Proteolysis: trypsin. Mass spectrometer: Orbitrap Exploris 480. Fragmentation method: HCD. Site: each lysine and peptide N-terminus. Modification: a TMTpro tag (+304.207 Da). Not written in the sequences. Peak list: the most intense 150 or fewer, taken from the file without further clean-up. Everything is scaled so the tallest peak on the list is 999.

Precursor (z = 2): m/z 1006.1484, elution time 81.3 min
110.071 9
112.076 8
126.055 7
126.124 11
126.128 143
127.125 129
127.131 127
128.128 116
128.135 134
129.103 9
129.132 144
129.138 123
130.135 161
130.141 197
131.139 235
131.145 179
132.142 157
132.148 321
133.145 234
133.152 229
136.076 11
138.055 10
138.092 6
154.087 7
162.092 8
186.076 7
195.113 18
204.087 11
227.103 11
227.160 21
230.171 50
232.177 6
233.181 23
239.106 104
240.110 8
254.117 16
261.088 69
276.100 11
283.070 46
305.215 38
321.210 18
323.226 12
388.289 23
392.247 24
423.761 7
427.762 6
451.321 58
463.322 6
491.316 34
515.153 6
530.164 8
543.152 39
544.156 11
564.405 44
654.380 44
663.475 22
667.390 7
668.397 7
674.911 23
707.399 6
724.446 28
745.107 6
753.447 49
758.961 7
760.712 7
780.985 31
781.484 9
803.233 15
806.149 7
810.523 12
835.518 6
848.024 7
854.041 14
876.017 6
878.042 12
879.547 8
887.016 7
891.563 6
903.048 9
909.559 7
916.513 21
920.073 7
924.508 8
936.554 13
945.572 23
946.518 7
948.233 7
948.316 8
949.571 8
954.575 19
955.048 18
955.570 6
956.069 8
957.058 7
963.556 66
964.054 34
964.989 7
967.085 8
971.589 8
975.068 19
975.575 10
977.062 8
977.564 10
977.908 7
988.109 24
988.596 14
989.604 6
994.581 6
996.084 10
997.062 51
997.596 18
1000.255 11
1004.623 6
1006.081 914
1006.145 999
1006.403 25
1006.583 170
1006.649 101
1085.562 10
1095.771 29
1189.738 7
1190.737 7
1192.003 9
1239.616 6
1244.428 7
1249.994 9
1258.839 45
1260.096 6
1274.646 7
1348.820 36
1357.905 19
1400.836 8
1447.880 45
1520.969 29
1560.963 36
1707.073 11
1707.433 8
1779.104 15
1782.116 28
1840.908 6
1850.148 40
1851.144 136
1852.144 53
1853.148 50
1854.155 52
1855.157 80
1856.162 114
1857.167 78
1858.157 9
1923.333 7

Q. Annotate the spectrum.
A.
451.321,y1
564.405,y2
663.475,y3
1095.771,y4
1258.839,y5
1357.905,y6
1520.969,y7
810.523,y8^2
392.247,b1
491.316,b2
654.380,b3
753.447,b4
916.513,b5
1348.820,b6
674.911,b6^2
1447.880,b7
724.446,b7^2
1560.963,b8
780.985,b8^2
463.322,a2
1006.145,p^2
136.076,imm. Y
305.215,tag ion
126.124,tag reporter
126.128,tag reporter
127.125,tag reporter
127.131,tag reporter
128.128,tag reporter
128.135,tag reporter
129.132,tag reporter
129.138,tag reporter
130.135,tag reporter
130.141,tag reporter
131.139,tag reporter
131.145,tag reporter
132.142,tag reporter
132.148,tag reporter
133.145,tag reporter
133.152,tag reporter
781.484,b8^2 13C
1006.649,p^2 13C

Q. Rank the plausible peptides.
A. SVYVYKVLK - almost certain

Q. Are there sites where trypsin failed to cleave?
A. 1 missed: after K6.

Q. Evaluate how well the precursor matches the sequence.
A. The calculated m/z is 1006.1422, so the error is +6.1 ppm.